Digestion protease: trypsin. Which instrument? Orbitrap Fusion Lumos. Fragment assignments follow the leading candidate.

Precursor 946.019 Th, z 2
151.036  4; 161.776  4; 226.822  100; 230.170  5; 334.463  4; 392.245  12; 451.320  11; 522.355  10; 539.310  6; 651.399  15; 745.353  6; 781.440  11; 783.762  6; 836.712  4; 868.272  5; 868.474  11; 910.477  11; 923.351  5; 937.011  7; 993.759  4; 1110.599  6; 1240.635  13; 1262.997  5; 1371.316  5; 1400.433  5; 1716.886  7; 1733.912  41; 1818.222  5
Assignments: y1 at 451.320, y2 at 522.355, y3 at 651.399, y6 at 910.477, y8 at 1110.599, b1 at 392.245, b2 at 539.310, b4 at 781.440, b5 at 868.474, b9 at 1240.635, p-H2O++ at 937.011
Potential peptides:
1. [+304.2071]-SFLESLGSDQ[+0.9840]AK[+304.2071] | 99%
Chemical formula: C71[13C]14H137N15[15N]4O28; Theoretical neutral mass: 1890.0232 Da; Intensity explained: 35%; Cleavages seen: 8 of 11; Measured neutral mass: 1890.023 Da; Order taken from the database: L3-E4, G7-D9